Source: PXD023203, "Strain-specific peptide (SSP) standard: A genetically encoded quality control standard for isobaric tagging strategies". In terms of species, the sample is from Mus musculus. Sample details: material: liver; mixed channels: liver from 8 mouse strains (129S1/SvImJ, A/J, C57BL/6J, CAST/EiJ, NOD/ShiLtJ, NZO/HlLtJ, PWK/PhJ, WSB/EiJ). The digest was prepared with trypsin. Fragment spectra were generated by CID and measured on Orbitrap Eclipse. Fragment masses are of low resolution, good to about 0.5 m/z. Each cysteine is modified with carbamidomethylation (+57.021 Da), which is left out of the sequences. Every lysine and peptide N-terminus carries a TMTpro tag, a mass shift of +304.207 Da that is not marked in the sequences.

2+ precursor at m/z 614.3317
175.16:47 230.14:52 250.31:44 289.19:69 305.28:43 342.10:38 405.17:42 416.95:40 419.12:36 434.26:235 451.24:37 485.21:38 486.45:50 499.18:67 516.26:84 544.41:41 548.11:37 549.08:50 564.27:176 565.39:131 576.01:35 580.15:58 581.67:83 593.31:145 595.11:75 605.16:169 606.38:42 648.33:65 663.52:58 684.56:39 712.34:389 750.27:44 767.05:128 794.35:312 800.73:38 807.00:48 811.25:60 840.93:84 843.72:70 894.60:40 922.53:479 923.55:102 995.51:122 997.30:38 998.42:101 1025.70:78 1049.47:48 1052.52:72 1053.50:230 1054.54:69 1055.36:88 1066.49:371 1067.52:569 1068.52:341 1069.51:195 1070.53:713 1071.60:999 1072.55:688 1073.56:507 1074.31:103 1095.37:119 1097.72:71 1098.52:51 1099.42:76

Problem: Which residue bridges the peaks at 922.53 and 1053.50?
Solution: The step is 130.97; methionine (M) has residue mass 131.04 and matches it.

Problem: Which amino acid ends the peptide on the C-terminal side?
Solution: That is arginine (R).

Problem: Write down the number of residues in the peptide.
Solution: Number of residues: 7.

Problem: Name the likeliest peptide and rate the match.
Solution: EMFPIMR
Est. probability: 98%
Next best: n/a

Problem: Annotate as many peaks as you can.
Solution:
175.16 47 y1
230.14 52 unknown
250.31 44 unknown
289.19 69 y2-NH3
305.28 43 unknown
342.10 38 unknown
405.17 42 unknown
416.95 40 unknown
419.12 36 y3
434.26 235 b1
451.24 37 unknown
485.21 38 unknown
486.45 50 unknown
499.18 67 y4-NH3
516.26 84 y4
544.41 41 unknown
548.11 37 unknown
549.08 50 unknown
564.27 176 unknown
565.39 131 unknown
576.01 35 unknown
580.15 58 unknown
581.67 83 unknown
593.31 145 unknown
595.11 75 unknown
605.16 169 precursor-H2O++
606.38 42 unknown
648.33 65 unknown
663.52 58 unknown
684.56 39 unknown
712.34 389 b3
750.27 44 unknown
767.05 128 unknown
794.35 312 y6
800.73 38 unknown
807.00 48 unknown
811.25 60 unknown
840.93 84 unknown
843.72 70 unknown
894.60 40 a5
922.53 479 b5
923.55 102 b5 isotope
995.51 122 unknown
997.30 38 unknown
998.42 101 unknown
1025.70 78 unknown
1049.47 48 unknown
1052.52 72 unknown
1053.50 230 b6
1054.54 69 b6 isotope
1055.36 88 unknown
1066.49 371 unknown
1067.52 569 unknown
1068.52 341 unknown
1069.51 195 unknown
1070.53 713 unknown
1071.60 999 unknown
1072.55 688 unknown
1073.56 507 unknown
1074.31 103 unknown
1095.37 119 unknown
1097.72 71 unknown
1098.52 51 unknown
1099.42 76 unknown

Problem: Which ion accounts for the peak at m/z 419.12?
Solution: The peak at m/z 419.12 belongs to y3, i.e. the last 3 residues (IMR), charge 1+.

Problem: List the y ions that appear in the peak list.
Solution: y1, y3, y4 and y6.